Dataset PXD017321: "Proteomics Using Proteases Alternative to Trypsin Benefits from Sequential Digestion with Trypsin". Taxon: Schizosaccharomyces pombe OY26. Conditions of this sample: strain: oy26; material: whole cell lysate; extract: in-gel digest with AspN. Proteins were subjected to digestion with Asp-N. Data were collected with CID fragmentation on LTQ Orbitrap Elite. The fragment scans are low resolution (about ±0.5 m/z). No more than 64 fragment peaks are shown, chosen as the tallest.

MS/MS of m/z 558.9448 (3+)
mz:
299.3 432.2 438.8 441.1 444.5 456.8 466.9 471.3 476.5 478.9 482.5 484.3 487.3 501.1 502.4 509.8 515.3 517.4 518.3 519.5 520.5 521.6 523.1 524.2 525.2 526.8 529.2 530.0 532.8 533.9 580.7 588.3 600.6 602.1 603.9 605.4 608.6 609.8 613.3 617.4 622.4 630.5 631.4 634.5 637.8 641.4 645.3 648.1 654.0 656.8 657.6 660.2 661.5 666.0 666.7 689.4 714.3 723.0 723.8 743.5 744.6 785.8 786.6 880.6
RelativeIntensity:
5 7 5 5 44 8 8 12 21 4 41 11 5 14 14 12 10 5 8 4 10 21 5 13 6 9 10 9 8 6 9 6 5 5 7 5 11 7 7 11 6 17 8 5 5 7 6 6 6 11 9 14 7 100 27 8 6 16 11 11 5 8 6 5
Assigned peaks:
y4 502.4
y5 +Q 630.5
y6 +L 743.5
y7 +H 880.6
y10^2 +EHS 617.4
y11^2 +P 666.0
y11^3 444.5
y12^2 +N 723.0
y12^3 482.5
b8^2 466.9
b11^2 +LQT 637.8
y8^2 or y4-18 484.3
y5 iso1 631.4
y6 iso1 744.6
Match: DDNPEHSHLQTRLL
Assignment confidence: 99%
PTMs: none | Molecular formula: C70H111N23O25 | Backbone bonds with an ion: 8 of 13 | From protein: Probable clathrin heavy chain (chc1, Q10161) | Observed mass: 1673.813 Da | Termini: one end was not made by the enzyme | Order not fixed by the main ion series: E5-S7, R12-L14